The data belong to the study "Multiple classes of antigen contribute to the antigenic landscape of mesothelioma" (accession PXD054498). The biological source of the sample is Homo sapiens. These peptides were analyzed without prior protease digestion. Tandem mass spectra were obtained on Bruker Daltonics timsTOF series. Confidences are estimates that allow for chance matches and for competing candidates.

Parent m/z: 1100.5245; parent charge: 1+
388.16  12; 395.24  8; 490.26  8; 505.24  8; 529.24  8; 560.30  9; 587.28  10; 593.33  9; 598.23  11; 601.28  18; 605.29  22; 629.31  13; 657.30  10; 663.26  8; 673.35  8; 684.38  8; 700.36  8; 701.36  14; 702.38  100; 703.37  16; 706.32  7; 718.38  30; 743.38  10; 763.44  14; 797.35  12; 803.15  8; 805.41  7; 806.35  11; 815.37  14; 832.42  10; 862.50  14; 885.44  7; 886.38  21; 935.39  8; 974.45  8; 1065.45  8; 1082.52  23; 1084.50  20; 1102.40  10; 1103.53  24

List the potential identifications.
1. TIAGFDLNSY [99%]

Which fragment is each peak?
815.37: y7; 886.38: y8; 490.26: b5; 605.29: b6; 718.38: b7; 832.42: b8; 797.35: y7-18; 587.28: b6-18; 700.36: b7-18; 1082.52: p-18